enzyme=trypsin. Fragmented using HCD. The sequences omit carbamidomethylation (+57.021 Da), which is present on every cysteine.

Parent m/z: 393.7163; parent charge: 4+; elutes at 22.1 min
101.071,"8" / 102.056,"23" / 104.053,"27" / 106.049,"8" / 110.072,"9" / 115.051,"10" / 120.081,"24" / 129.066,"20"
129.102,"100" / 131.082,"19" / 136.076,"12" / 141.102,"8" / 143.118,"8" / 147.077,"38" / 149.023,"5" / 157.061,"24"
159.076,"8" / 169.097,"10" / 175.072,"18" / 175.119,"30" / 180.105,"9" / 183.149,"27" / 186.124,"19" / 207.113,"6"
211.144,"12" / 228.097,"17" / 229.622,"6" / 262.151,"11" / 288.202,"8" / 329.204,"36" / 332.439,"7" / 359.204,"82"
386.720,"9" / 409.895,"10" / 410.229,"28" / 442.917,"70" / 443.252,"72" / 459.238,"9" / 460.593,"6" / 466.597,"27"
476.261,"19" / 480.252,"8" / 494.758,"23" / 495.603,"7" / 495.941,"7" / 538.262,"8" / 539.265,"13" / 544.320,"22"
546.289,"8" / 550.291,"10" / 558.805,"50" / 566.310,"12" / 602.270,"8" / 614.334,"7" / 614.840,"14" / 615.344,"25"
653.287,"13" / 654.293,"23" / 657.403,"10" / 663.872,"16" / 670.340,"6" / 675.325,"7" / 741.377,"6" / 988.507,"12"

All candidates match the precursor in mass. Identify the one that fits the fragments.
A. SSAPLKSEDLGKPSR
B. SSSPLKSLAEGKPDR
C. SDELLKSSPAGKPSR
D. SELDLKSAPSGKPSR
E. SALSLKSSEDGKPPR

SSAPLKSEDLGKPSR, labeled A. Matches among the b and y ions: 17 for A, 4 for B, 6 for C, 6 for D and 4 for E.

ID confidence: secure, 99%
Ions assigned:
  359.204 y3
  443.252 y12+++ M+1
  442.917 y12+++
  558.805 y10++
  147.077 a2
  329.204 y6++
  175.119 y1
  466.597 y13+++
  183.149 PL-CO internal
  615.344 y11++
  157.061 b2-H2O
  494.758 y9++
  102.056 imm E
  544.320 y5
  131.082 SA-CO internal
  186.124 GK internal
  175.072 b2
  228.097 b3-H2O
  663.872 y12++
  988.507 y9
  211.144 PL internal
  262.151 y2
  657.403 y6
  169.097 AP internal
  550.291 y10-NH3++
  180.105 y3++
  386.720 y7++
  159.076 SA internal
  141.102 AP-CO internal
  495.941 y14+++ M+1
  332.439 y12++++
  495.603 y14+++
  670.340 PLKSED internal